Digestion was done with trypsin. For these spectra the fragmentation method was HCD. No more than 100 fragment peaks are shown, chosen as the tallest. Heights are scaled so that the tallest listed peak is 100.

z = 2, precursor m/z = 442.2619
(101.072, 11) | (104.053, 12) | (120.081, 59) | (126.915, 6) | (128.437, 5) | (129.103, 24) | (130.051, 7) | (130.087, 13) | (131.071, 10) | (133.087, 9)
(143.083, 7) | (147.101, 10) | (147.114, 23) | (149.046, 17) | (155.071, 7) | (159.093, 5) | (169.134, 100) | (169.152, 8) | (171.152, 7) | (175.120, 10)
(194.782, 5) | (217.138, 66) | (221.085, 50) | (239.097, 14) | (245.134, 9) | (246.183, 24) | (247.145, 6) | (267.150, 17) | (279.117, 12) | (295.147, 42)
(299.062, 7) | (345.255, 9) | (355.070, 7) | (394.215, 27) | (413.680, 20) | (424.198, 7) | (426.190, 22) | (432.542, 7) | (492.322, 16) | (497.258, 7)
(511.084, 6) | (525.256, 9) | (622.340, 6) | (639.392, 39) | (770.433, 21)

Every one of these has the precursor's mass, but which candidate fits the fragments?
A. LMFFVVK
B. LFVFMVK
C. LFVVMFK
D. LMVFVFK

Selected: A, LMFFVVK. b and y ions matched to peaks: 7 for A, 3 for B, 2 for C and 4 for D.

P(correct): 99%
Fragment matches: Imm-M 104.053; Imm-F 120.081; y1-H2O 129.103; y1-NH3 130.087; y1 147.114; a2 217.138; b2 245.134; y2 246.183; y3 345.255; FFV internal 394.215; MFF internal 426.190; y4 492.322; MFFV internal 525.256; y5 639.392; y6 770.433